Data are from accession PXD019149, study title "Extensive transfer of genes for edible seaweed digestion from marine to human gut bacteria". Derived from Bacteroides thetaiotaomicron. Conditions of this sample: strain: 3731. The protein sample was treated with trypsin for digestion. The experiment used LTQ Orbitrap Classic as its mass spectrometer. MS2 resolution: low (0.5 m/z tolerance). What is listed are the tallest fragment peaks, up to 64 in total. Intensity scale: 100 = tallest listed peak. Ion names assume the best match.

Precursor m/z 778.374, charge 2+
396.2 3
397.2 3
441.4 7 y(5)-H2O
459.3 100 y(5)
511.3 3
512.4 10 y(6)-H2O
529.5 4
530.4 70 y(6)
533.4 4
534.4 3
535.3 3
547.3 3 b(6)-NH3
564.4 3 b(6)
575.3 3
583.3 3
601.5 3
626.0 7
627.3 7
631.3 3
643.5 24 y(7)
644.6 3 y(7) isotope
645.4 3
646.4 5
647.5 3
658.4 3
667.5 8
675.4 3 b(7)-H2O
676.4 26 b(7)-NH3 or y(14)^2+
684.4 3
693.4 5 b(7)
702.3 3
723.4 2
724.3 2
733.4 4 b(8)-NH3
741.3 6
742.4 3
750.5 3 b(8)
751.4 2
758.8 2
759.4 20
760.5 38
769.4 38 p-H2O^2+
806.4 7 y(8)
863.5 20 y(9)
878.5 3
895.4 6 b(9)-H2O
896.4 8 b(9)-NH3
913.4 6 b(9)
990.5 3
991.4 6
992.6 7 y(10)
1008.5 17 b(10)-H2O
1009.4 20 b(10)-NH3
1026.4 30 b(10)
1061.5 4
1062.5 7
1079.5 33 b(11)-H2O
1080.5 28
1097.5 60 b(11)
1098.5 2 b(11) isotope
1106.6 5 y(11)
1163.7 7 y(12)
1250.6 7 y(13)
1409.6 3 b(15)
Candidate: GFTSGNEGYIAPGGTK
Reliability: 0.99
Modified residues: none
Formula: C68H102N18O24
Bond coverage: 10 of 15
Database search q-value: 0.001
Measured neutral mass: 1554.733 Da